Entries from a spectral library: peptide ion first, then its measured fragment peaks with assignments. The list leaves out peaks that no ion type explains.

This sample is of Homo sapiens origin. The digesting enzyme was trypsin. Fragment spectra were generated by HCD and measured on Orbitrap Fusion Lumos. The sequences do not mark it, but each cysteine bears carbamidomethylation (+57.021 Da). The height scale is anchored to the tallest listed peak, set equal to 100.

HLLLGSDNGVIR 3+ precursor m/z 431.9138
110.071	26% Imm-H
127.050	5% internal GS-H2O
145.060	3% internal GS
158.092	5% y1-NH3+
171.112	3% internal LG
175.071	4% internal SD-CO
175.118	49% y1+
185.055	6% internal SD-H2O
199.180	8% internal LL-CO
203.065	5% internal SD
223.155	32% a2+
227.175	7% internal LL
230.077	6% internal DN
251.150	84% b2+
271.176	21% y2-NH3+
288.203	100% y2+
346.223	62% b3-H2O+
364.234	89% b3+
387.271	23% y3+
416.719	3% b8-H2O++
427.266	3% y4-NH3+
444.292	86% y4+
449.323	8% a4+
454.235	6% b9++
477.318	33% b4+
506.344	7% a5+
534.339	35% b5+
541.309	35% y5-NH3+
558.335	53% y5+
603.360	11% b6-H2O+
621.371	9% b6+
656.336	39% y6-NH3+
673.362	17% y6+
718.387	5% b7-H2O+
736.398	21% b7+
743.368	10% y7-NH3+
760.395	5% y7+
799.404	5% y8-H2O+
800.391	14% y8-NH3+
817.414	5% y8+
907.462	7% b9+
Confidence in the match: firm, 99%

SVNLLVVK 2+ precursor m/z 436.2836
129.102	8% y1-H2O+
130.086	3% y1-NH3+
147.113	10% y1+
159.113	100% a2+
169.097	1% b2-H2O+
185.165	2% internal LV-CO
187.107	18% b2+
199.180	2% internal LL-CO
200.139	4% internal NL-CO
213.159	2% internal LV
214.118	1% internal VN
227.175	2% internal LL
228.134	11% internal NL
246.181	10% y2+
284.124	1% b3-NH3+
301.150	5% b3+
312.229	1% internal LVV
326.243	2% internal LLV
327.202	2% internal VNL
341.218	23% internal NLL
345.249	9% y3+
414.233	1% b4+
440.286	14% internal VNLL
458.333	11% y4+
571.417	9% y5+
668.432	6% y6-NH3+
685.459	55% y6+
Confidence in the match: firm, 99%

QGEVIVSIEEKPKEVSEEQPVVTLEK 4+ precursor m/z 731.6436
129.102	6% y1-H2O+
147.112	5% y1+
169.133	5% internal PV-CO
185.164	8% internal VI-CO
186.087	4% b2+
197.128	4% internal PV
201.123	5% internal SI
213.159	6% internal VI
258.144	3% y2-H2O+
298.103	6% b3-NH3+
315.129	5% b3+
393.241	31% y7++
396.187	5% b4-H2O+
397.171	21% b4-NH3+
397.243	6% internal PVVT
448.265	6% y8-H2O++
490.286	12% y4+
509.271	4% b5-H2O+
510.256	17% b5-NH3+
527.282	6% b5+
589.355	19% y5+
608.338	6% b6-H2O+
609.327	8% b6-NH3+
639.374	4% internal PVVTLE
670.343	3% internal PKEVSE
688.423	8% y6+
695.369	5% b7-H2O+
785.476	100% y7+
896.507	8% y8-NH3+
932.984	5% b17-NH3++
937.500	4% b9-H2O+
997.000	6% b18-H2O++
997.502	9% b18-NH3++
1006.016	7% b18++
1040.549	5% y18-H2O++
1042.578	5% y9+
1049.550	3% y18++
1106.092	4% y19++
1149.608	4% y20++
Confidence in the match: firm, 99%